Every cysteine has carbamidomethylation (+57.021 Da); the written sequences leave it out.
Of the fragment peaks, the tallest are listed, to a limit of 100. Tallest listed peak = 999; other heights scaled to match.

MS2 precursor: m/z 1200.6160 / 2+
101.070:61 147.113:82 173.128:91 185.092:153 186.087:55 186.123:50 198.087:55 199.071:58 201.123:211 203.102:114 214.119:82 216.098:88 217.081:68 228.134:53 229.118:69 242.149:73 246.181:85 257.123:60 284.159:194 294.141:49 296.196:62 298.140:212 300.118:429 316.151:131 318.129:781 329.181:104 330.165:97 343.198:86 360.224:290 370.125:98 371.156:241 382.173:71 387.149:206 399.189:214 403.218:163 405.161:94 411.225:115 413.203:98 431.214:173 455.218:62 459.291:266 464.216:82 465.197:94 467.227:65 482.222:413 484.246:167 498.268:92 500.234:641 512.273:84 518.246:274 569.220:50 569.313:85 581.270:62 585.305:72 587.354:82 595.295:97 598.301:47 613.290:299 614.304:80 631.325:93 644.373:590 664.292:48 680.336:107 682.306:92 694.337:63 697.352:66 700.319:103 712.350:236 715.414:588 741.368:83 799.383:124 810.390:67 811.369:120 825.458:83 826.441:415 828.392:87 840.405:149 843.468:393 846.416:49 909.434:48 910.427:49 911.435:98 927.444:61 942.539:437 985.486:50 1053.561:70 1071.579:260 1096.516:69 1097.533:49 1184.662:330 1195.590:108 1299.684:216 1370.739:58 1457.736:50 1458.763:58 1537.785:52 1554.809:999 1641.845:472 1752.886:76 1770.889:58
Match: TTDLSIQSPSADLEVQAGQVNVK (almost certain, 99%)
Chemical formula: C101H170N28O39; Calculated mass: 2399.2180 Da; Precursor mass error: -0.2 ppm; Share of listed intensity explained: 68%; Bonds covered: 20 of 22; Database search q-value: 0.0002; Observed mass: 2399.217 Da; Order not fixed by the main ion series: P9-S10
Ion assignments: imm. Q at 101.070 | y(1) at 147.113 | internal-LS-CO at 173.128 | b(2)-H2O at 185.092 | internal-GQ at 186.087 | internal-VN-CO at 186.123 | internal-QS-H2O at 198.087 | internal-TD-H2O at 199.071 | internal-LS at 201.123 | b(2) at 203.102 | internal-VN at 214.119 | internal-QS at 216.098 | internal-TD at 217.081 | internal-VQ at 228.134 | internal-DL at 229.118 | internal-IQ at 242.149 | y(2) at 246.181 | internal-QAG at 257.123 | internal-DLS-H2O at 298.140 | b(3)-H2O at 300.118 | internal-DLS at 316.151 | b(3) at 318.129 | internal-SIQ at 329.181 | internal-TDL at 330.165 | y(3)-NH3 at 343.198 | y(3) at 360.224 | internal-PSAD at 371.156 | a(4) at 403.218 | b(4)-H2O at 413.203 | b(4) at 431.214 | y(4) at 459.291 | b(5)-H2O at 500.234 | b(5) at 518.246 | y(5) at 587.354 | b(6) at 631.325 | y(6) at 644.373 | y(7) at 715.414 | y(8)-NH3 at 826.441 | y(8) at 843.468 | b(8) at 846.416 | y(9) at 942.539 | y(10)-H2O at 1053.561 | y(10) at 1071.579 | y(11) at 1184.662 | y(12) at 1299.684 | y(13) at 1370.739 | y(15)-NH3 at 1537.785 | y(15) at 1554.809 | y(16) at 1641.845 | y(17)-NH3 at 1752.886

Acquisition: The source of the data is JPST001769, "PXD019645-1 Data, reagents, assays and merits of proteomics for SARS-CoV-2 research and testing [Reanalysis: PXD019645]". Proteolytic enzyme: trypsin. MS instrument: Orbitrap Fusion Lumos.